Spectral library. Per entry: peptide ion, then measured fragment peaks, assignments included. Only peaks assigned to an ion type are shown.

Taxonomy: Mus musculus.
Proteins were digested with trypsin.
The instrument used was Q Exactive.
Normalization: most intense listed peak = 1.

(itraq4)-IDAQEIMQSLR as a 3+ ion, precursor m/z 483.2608
102.055 0.16 "immonium E"
104.053 0.21 "immonium M"
145.108 0.26 "tag ion"
158.092 0.15 "y1-NH3"
175.119 0.59 "y1"
258.193 0.16 "b1"
271.176 0.10 "y2-NH3"
288.203 0.23 "y2"
373.190 0.09 "internal IMQ"
373.220 0.33 "b2"
375.234 0.31 "y3"
444.257 0.57 "b3"
485.282 0.08 "y4-H2O"
486.269 0.16 "y4-NH3"
503.293 0.52 "y4"
544.319 0.13 "a4"
572.316 0.63 "b4"
617.310 0.08 "y5-NH3"
634.334 1.00 "y5"
673.364 0.11 "a5"
684.333 0.10 "b5-NH3"
701.358 0.71 "b5"
747.418 0.23 "y6"
Match probability: 0.99